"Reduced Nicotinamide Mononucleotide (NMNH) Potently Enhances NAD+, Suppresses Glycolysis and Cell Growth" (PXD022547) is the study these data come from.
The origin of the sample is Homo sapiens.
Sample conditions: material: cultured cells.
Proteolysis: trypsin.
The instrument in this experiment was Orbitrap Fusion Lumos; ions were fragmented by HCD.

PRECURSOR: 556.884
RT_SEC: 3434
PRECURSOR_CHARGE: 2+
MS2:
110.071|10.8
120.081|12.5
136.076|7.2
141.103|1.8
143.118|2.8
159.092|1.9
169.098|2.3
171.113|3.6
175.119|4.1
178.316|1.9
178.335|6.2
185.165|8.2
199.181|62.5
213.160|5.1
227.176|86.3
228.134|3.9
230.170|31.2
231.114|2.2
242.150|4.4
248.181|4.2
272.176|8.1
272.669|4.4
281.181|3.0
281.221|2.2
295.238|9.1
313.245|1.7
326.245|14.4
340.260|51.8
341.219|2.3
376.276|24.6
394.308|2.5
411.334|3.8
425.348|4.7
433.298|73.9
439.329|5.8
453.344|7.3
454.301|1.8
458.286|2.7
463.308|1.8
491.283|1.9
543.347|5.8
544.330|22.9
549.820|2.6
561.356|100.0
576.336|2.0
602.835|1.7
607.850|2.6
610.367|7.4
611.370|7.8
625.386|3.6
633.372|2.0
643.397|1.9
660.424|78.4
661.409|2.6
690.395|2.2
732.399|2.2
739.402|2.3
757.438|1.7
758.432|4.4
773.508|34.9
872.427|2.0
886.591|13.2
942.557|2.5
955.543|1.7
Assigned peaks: [(185.165, "int LV-CO"), (199.181, "a2"), (213.160, "int LV"), (227.176, "b2"), (228.134, "int VQ"), (230.170, "tag ion"), (326.245, "int LLV"), (340.260, "b3"), (341.219, "int LVQ"), (376.276, "y1"), (425.348, "a4"), (433.298, "y2"), (439.329, "int LLLV"), (453.344, "b4"), (454.301, "int LLVQ"), (543.347, "y3-H2O"), (544.330, "y3-NH3"), (561.356, "y3"), (643.397, "y4-NH3"), (660.424, "y4"), (773.508, "y5"), (886.591, "y6")]
Best hit: LLLLVQGK[+229.1629]
How sure: 99%
Modified residues: a TMT 6/10/11-plex tag on K8
Chemical formula: C50[13C]4H98N11[15N]O12
Theoretical neutral mass: 1111.7532 Da
Share of listed intensity explained: 80%
Species: Homo sapiens
Measured neutral mass: 1111.753 Da